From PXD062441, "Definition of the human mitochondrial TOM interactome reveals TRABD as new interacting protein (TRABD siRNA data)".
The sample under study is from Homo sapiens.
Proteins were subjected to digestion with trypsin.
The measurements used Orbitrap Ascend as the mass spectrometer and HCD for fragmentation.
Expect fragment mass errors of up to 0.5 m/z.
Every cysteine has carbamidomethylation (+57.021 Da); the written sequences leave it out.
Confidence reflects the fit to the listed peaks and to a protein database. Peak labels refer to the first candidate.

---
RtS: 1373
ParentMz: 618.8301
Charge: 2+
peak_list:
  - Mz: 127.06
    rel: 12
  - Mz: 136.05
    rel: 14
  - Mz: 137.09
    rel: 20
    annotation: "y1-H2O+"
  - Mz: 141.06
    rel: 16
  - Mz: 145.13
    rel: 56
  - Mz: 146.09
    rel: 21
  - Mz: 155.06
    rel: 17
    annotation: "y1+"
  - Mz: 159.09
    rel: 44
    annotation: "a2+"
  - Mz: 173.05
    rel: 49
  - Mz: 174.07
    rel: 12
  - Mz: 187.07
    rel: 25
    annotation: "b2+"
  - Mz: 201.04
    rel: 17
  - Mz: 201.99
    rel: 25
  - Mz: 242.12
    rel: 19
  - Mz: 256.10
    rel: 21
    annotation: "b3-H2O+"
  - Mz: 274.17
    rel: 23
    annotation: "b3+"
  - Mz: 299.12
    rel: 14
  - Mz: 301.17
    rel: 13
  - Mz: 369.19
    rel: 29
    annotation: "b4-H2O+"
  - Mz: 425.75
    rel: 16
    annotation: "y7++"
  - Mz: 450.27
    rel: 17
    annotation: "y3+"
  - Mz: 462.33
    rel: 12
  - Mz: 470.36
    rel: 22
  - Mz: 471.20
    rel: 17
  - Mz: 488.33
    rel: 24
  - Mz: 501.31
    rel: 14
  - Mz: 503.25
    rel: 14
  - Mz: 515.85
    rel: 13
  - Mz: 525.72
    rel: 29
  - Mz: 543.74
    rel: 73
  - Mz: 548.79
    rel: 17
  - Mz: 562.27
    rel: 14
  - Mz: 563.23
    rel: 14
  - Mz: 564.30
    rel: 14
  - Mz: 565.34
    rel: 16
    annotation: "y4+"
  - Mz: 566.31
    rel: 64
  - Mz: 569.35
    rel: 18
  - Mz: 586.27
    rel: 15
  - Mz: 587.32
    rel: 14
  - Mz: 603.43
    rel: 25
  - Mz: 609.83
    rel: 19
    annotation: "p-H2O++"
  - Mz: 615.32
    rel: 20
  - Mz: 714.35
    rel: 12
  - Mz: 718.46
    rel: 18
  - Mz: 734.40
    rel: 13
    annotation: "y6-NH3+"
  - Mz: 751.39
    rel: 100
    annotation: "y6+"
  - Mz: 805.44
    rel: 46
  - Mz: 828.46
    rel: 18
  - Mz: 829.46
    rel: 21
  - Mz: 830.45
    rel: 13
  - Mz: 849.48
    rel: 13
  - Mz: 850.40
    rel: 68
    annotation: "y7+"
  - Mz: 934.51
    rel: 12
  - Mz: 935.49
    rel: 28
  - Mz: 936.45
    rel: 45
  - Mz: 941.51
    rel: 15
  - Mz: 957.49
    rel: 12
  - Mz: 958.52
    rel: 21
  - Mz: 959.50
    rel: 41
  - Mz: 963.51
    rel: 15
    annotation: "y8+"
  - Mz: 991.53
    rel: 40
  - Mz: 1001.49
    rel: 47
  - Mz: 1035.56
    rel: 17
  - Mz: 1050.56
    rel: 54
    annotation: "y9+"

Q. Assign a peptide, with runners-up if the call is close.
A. SVSLVGEDER(+10)K(+8)
Certainty: very strong, 99%

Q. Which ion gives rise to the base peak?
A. That's y6+ at m/z 751.39, in other words the last 6 residues (GEDERK), charge 1+.

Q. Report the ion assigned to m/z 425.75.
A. That's y7++ at m/z 425.75, in other words the last 7 residues (VGEDERK), charge 2+.

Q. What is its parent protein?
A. Probable ATP-dependent RNA helicase DDX27 (DDX27, Q96GQ7), residues 532 to 542.